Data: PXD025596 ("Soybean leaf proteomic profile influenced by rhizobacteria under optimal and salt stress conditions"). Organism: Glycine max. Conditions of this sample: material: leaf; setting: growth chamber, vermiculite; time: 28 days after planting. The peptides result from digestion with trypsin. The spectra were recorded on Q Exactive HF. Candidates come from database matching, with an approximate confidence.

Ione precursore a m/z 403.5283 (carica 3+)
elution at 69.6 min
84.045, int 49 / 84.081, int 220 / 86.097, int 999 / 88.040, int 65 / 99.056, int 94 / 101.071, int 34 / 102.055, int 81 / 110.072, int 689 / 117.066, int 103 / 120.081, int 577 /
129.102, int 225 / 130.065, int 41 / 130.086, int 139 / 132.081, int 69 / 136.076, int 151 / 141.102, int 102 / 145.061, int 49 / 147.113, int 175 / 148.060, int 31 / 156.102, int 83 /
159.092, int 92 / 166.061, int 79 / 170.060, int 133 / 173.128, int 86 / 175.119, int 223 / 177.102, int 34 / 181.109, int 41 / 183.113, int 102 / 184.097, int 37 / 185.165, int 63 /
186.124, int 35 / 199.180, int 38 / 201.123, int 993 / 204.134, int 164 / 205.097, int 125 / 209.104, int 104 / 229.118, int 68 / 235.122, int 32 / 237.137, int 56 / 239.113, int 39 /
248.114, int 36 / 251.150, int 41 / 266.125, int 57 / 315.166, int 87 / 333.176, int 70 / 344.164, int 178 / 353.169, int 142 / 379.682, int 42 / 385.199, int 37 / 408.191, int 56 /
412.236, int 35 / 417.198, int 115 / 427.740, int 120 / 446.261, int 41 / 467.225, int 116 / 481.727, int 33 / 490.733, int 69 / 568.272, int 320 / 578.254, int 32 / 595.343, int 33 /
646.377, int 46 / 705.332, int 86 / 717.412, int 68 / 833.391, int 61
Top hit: DLFGAHTYER
Confidence in the match: confident, 99%
Other candidates: -
Modifications: none | Formula: C54H77N15O17 | Calculated mass: 1207.5622 Da | Precursor error: +0.7 ppm | Intensity explained: 65% | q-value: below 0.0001 | Neutral mass: 1207.563 Da
Peak identities: 175.119 is y1+ +R, 467.225 is y3+ +YE, 568.272 is y4+ +T, 705.332 is y5+ +H, 353.169 is y5++, 833.391 is y7+ +GA, 417.198 is y7++, 490.733 is y8++ +F, 229.118 is b2+ +DL, 344.164 is y5-H2O++, 379.682 is y6-H2O++, 408.191 is y7-H2O++, 481.727 is y8-H2O++, 88.040 is a1+, 201.123 is a2+, 177.102 is internal FG-CO, 181.109 is internal AH-CO, 205.097 is internal FG, 209.104 is internal AH, 239.113 is internal HT, 266.125 is internal GAH, 84.045 is imm(E-H2O), 86.097 is imm(L/I), 102.055 is imm(E), 110.072 is imm(H), 120.081 is imm(F), 136.076 is imm(Y)